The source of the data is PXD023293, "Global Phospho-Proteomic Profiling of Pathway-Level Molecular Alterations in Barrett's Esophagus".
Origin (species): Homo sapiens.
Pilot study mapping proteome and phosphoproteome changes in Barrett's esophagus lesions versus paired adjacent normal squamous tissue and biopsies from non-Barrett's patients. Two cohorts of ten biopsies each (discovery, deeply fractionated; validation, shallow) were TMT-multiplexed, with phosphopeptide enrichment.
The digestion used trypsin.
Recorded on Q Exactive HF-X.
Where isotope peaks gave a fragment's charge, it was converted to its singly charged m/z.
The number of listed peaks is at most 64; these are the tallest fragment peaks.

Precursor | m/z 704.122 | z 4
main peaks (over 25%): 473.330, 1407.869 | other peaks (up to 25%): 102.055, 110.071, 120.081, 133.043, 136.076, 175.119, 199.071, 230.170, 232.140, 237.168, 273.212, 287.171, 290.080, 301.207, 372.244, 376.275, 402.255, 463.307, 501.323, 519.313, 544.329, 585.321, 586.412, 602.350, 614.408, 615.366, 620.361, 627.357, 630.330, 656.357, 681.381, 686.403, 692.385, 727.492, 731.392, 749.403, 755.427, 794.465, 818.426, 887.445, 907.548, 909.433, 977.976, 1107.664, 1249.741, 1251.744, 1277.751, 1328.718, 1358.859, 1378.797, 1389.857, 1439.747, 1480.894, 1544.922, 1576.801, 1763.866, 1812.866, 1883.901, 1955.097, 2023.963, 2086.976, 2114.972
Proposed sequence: (+229.16)-AAFTEC(+57.02)C(+57.02)Q(+0.98)AADK(+229.16)AAC(+57.02)LLPK(+229.16)
Chance of being right: 0.95
Matched intensity: 48%; Backbone bonds with an ion: 15 of 18; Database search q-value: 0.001; Order not fixed by the main ion series: C7-A9, A10-D11
Interpreted peaks: 473.330 y2, 230.170 intact tag, 376.275 y1, 749.403 b5, 133.043 immonium C(cam), 620.361 b4, 909.433 b6, 731.392 b5-18, 519.313 b3, 301.207 b1, 2114.972 b15, 237.168 y2^2, 102.055 immonium E, 602.350 b4-18, 615.366 int. AADK(+229.16), 544.329 int. ADK(+229.16), 2086.976 a15, 586.412 y3, 1883.901 b13, 372.244 b2, 1812.866 b12, 120.081 immonium F, 1544.922 y10, 1358.859 y8, 977.976 b14^2, 273.212 a1